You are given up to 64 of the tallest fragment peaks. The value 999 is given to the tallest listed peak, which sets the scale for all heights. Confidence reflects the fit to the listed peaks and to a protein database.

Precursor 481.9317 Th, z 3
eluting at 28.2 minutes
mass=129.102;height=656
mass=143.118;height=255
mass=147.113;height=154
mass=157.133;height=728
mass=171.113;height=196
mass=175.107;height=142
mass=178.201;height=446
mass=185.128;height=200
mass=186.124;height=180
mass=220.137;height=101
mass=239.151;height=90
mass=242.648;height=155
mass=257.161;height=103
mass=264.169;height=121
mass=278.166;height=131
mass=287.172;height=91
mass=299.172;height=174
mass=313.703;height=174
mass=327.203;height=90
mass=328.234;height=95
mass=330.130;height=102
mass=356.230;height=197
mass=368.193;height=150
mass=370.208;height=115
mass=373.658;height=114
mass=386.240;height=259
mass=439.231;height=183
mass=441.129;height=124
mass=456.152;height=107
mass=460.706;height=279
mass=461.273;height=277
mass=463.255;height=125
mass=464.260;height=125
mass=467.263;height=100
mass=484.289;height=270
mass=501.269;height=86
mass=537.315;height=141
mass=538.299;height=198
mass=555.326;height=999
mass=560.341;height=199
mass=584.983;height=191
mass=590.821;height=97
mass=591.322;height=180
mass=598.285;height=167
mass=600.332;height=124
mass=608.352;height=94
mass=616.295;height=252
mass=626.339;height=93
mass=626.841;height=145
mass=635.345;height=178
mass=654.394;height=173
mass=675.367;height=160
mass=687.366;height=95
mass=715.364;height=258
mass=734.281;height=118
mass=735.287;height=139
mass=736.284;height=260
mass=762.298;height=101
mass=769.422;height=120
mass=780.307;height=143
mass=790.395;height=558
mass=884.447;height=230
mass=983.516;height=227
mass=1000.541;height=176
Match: GKAVQAVDDVKSAVG - high, 99%
Chemical formula: C61H106N18O22 | Bond coverage: 10 of 14 | Protein: Uncharacterized protein (LOC112291085, A9RXR2) | Location: 238-252 | Organism: Physcomitrium patens | Precursor neutral mass: 1442.773 Da | Stretches of unproven order: G1-K2, K11-A13, V14-G15
Identified fragments: 175.107 -> y2+; 461.273 -> y5+; 560.341 -> y6+; 675.367 -> y7+; 790.395 -> y8+; 186.124 -> b2+; 257.161 -> b3+; 356.230 -> b4+; 484.289 -> b5+; 242.648 -> b5++; 555.326 -> b6+; 278.166 -> b6++; 654.394 -> b7+; 769.422 -> b8+; 884.447 -> b9+; 983.516 -> b10+; 635.345 -> b13++; 239.151 -> b3-H2O+; 467.263 -> b5-NH3+; 537.315 -> b6-H2O+; 538.299 -> b6-NH3+; 590.821 -> b12-H2O++; 626.339 -> b13-H2O++; 328.234 -> a4+; 143.118 -> int AV-CO; 171.113 -> int AV; 287.172 -> int KSA; 299.172 -> int AVQ; 330.130 -> int VDD; 370.208 -> int AVQA; 386.240 -> int VKSA

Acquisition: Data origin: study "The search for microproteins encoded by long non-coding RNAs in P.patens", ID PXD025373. The sample material stems from Physcomitrium patens. Sample conditions: material: gametophore; extract: endogenous peptides. No protease was used to prepare these peptides. Instrument used: Q Exactive HF. Fragmentation used: HCD.